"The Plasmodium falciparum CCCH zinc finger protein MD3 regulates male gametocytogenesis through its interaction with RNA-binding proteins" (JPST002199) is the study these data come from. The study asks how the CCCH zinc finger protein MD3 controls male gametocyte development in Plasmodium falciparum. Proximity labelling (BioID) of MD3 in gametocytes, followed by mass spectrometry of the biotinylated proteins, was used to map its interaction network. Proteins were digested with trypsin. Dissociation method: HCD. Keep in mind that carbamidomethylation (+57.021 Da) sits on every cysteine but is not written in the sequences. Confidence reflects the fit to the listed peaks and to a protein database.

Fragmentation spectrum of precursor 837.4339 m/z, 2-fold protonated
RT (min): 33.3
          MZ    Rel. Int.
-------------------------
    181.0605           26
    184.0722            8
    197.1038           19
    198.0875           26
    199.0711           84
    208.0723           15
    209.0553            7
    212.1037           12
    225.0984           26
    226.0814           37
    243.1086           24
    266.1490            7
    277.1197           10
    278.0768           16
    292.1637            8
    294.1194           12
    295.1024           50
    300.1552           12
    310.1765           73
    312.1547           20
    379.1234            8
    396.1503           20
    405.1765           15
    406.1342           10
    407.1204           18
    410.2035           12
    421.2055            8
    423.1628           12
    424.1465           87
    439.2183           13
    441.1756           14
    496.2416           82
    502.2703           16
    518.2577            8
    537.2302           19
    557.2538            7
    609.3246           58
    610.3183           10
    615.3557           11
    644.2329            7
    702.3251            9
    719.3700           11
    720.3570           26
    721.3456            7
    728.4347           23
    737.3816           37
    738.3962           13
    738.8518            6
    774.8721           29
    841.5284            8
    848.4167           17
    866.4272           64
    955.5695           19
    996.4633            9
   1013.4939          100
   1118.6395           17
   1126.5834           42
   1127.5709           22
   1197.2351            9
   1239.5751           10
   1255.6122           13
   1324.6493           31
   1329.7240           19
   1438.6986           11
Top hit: ETNPNYNILINNVR
Estimated confidence: 90%
Lower-ranked matches: none
Formula: C72H116N22O24 | Calculated mass: 1672.8533 Da | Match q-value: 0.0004 | Order not fixed by the main ion series: E1-N3, P4-N5, N11-R14
Annotated peaks:
728.4347 → y6
955.5695 → y8
1329.7240 → y11
1118.6395 → y9
502.2703 → y4
615.3557 → y5
841.5284 → y7